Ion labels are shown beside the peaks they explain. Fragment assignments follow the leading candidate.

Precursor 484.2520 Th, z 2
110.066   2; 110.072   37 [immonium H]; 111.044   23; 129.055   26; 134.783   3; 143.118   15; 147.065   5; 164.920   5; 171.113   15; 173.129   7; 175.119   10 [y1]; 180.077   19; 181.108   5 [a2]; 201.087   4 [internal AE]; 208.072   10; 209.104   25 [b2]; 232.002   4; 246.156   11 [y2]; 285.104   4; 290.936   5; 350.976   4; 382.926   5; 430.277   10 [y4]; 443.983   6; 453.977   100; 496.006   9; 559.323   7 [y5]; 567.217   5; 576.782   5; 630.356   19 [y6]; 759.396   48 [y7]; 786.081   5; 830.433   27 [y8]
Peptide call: HAEAEALAR - firm
Modified residues: none; Chemical formula: C40H66N14O14; Error: +1.2 ppm; Bond coverage: 7 of 8; Organism: Homo sapiens; Measured neutral mass: 966.489 Da

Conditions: The biological source of the sample is Homo sapiens. Fragmentation technique: HCD.